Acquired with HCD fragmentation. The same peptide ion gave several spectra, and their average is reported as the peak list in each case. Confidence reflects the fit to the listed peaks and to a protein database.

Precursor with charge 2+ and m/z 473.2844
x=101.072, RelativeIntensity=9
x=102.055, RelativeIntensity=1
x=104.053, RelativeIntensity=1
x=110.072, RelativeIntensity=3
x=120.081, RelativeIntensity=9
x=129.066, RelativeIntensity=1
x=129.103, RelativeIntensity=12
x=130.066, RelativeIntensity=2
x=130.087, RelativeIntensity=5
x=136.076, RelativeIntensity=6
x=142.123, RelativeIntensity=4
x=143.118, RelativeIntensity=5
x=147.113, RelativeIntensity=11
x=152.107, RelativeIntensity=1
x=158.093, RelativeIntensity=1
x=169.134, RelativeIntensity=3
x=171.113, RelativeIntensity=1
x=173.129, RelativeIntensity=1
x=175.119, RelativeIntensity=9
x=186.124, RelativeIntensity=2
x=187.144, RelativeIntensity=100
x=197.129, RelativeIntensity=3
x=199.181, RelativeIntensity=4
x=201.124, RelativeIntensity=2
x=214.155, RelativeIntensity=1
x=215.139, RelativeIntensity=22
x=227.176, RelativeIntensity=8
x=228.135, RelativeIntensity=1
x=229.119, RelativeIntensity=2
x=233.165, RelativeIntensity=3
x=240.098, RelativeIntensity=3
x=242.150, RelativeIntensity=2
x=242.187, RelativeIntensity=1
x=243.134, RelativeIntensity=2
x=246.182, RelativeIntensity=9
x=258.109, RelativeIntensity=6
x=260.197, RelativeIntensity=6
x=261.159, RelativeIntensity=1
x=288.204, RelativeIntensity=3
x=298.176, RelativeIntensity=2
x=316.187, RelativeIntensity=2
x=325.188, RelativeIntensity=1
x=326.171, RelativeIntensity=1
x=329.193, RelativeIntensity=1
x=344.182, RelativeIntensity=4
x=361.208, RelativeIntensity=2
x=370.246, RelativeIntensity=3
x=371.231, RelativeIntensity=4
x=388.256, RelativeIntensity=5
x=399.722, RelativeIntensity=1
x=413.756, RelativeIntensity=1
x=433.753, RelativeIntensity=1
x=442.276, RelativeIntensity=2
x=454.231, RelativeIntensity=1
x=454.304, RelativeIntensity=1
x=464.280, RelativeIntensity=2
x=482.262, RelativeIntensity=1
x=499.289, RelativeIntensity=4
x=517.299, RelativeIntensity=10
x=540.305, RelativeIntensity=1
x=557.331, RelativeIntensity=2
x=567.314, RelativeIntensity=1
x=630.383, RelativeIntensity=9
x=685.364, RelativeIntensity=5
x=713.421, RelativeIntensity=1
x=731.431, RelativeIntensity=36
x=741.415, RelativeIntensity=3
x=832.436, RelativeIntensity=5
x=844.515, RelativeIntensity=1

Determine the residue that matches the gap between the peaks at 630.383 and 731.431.
Delta = 101.048; match: threonine (T) (residue mass 101.048).

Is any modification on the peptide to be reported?
None to report.

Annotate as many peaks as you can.
187.144 = a2, 731.431 = y6, 215.139 = b2, 129.103 = y1-H2O, 147.113 = y1, 517.299 = y4, 630.383 = y5, 101.072 = immonium Q, 260.197 = y2, 258.109 = int. EQ, 130.087 = y1-NH3, 388.256 = y3, 371.231 = y3-NH3, 499.289 = y4-H2O, 344.182 = int. TLE, 370.246 = y3-H2O, 197.129 = b2-H2O, 240.098 = int. EQ-H2O, 464.280 = prec-H2O 2+, 298.176 = b3-H2O, 243.134 = int. LE, 316.187 = b3, 242.150 = int. QL, 844.515 = y7, 413.756 = y7-H2O 2+, 326.171 = int. TLE-H2O, 713.421 = y6-H2O, 102.055 = immonium E, 214.155 = int. QL-CO, 242.187 = y2-H2O, 540.305 = b5-H2O

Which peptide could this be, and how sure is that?
TLTLEQLK (confidence 99%)

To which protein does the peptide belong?
NAD-dependent dihydropyrimidine dehydrogenase subunit PreT (preT, P76440), residues 200 to 207.

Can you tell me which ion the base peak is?
Assignment for m/z 187.144: a2, i.e. the first 2 residues (TL), charge 1+, minus CO.

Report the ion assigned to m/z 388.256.
For m/z 388.256, the assignment is y3: the last 3 residues (QLK), charge 1+.